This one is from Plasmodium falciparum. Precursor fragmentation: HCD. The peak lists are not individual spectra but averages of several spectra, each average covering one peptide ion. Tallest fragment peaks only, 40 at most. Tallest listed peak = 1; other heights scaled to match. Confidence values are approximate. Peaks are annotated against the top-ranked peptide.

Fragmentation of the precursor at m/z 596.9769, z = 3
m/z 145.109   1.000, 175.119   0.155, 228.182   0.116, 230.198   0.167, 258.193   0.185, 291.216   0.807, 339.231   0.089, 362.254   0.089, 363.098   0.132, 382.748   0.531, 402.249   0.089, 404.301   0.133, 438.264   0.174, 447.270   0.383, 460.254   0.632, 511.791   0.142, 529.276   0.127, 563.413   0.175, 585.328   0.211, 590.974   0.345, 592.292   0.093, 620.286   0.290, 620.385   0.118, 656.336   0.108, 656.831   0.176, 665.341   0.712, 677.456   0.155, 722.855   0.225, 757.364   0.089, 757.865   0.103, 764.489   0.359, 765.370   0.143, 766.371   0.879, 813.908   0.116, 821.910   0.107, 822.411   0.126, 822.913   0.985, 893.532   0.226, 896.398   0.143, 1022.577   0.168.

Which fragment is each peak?
y1 (291.216), y2 (563.413), y3 (677.456), y3^2 (339.231), y4 (764.489), y4^2 (382.748), y5 (893.532), y5^2 (447.270), y6 (1022.577), y6^2 (511.791), y7^2 (585.328), y8^2 (665.341), y9^2 (722.855), y10^2 (766.371), b1 (258.193), b3 (460.254), b4 (620.286), b6 (896.398), y5-18^2 (438.264), y8-18^2 (656.336), y8-17^2 (656.831), y10-18^2 (757.364), y10-17^2 (757.865), a1 (230.198), a4 (592.292), precursor-18^3 (590.974), int SDC[+57.0215] (363.098), whole tag (145.109)

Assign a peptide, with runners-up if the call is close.
[+144.1021]-ISDC[+57.0215]FEESNK[+144.1021]K[+144.1021] [high, 99%]

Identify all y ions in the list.
y1, y2, y3, y4, y5, y6, y7, y8, y9 and y10.